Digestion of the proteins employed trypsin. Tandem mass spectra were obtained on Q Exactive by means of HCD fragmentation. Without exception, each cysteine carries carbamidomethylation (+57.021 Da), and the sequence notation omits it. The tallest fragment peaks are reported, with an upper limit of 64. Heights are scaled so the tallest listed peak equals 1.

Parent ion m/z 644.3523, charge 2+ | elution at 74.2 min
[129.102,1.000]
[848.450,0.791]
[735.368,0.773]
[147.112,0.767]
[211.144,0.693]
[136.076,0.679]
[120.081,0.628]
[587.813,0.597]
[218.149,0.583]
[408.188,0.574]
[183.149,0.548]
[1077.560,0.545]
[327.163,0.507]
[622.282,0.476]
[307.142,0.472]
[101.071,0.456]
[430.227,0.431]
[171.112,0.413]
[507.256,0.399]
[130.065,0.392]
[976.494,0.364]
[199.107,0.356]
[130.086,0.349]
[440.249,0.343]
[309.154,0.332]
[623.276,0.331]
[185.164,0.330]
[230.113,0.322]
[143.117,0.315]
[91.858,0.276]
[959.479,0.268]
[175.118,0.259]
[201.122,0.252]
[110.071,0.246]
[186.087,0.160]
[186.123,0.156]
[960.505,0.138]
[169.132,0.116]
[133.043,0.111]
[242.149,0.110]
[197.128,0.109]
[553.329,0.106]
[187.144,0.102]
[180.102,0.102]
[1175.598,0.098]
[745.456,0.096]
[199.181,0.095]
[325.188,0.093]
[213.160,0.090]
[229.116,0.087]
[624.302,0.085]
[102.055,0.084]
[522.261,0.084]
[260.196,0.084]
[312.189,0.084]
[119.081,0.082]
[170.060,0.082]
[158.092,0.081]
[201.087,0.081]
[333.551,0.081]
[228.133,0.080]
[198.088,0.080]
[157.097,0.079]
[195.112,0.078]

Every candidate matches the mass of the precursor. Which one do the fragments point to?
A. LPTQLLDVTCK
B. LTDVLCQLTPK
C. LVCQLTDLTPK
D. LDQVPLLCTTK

A.

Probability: 99%
Annotated peaks:
| m/z | ion |
|---|---|
| 101.071 | imm. Q |
| 129.102 | y1-18 |
| 130.086 | y1-17 |
| 133.043 | imm. C(cam) |
| 147.112 | y1 |
| 171.112 | internal PT-28 |
| 183.149 | a2 |
| 199.107 | internal PT |
| 201.122 | internal VT |
| 211.144 | b2 |
| 229.116 | internal LD |
| 230.113 | internal TQ |
| 242.149 | internal QL |
| 307.142 | y2 |
| 309.154 | internal PTQ-18 |
| 312.189 | b3 |
| 327.163 | internal PTQ |
| 408.188 | y3 |
| 440.249 | b4 |
| 507.256 | y4 |
| 553.329 | b5 |
| 587.813 | y10^2 |
| 622.282 | y5 |
| 735.368 | y6 |
| 848.450 | y7 |
| 959.479 | y8-17 |
| 1077.560 | y9 |